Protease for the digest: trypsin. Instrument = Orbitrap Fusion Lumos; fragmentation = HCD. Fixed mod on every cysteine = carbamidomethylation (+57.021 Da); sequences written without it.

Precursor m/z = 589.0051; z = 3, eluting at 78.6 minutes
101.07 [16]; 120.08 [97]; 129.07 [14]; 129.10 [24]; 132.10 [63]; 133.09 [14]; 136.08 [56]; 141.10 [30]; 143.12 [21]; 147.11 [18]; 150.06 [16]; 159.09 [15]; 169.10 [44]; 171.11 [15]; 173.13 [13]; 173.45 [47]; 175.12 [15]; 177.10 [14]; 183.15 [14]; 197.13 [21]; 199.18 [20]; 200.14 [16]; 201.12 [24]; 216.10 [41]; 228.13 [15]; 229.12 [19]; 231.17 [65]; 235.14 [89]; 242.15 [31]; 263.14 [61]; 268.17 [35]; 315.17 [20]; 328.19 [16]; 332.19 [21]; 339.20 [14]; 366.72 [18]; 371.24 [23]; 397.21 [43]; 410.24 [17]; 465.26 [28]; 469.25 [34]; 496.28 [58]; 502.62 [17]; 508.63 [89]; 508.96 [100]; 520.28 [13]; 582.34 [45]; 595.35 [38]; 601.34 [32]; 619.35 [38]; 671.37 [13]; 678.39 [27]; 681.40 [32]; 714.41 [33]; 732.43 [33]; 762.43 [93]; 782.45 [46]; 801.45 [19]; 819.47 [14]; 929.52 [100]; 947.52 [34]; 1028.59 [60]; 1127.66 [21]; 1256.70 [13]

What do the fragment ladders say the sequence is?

A neutral mass of 1763.993 Da follows from the precursor at m/z 589.0051 with charge 3+.

y series read C-terminus first; origin at water plus a proton (19.018):
y1 147.11: +128.09 = K
y 332.19: +185.08 = a gap (could be A + N, or G + Q, in either order)
y 469.25: +137.06 = H
y 582.34: +113.09 = L/I
y 681.40: +99.06 = V
y 782.45: +101.05 = T
y 929.52: +147.07 = F
y 1028.59: +99.07 = V
y 1127.66: +99.07 = V
y 1256.70: +129.04 = E
From the last y ion up to MH+: 508.30 = residues left unassigned

Reading from the N-terminal end, the b series starts at a proton (1.007):
b 129.07: +128.06 = a gap (could be Q, or A + G, in either order)
b 242.15: +113.08 = L/I
b 339.20: +97.05 = P
b 410.24: +71.04 = A

Given the precursor mass, the b ion at 410.24 and the y ion at 1256.70 break bonds that are 99.07 apart: V

So far the sequence reads [gap 128.06]LPAVEVVFTVLH[gap 185.08]K, with masses in place of the unread parts. L = Leu or Ile.

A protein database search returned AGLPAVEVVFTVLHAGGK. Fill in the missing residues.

128.06 = AG (calculated 128.059)
185.08 = AGG (calculated 185.080)
Peptide mass: 1763.993 Da (calculated).

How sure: very likely
Fragment annotation:
y1+	147.11
y4+	332.19
y5+	469.25
y6+	582.34
y7+	681.40
y8+	782.45
y9+	929.52
y9++	465.26
y10+	1028.59
y11+	1127.66
y12+	1256.70
y13++	678.39
y15++	762.43
y15+++	508.63
b2+	129.07
b3+	242.15
b4+	339.20
b5+	410.24
y1-H2O+	129.10
y4-NH3+	315.17
a2+	101.07
internal GLP	268.17
internal VEV	328.19
internal PAVE	397.21
internal PAVEV	496.28
internal PAVEVV	595.35
immonium F	120.08
y15+++ 13C	508.96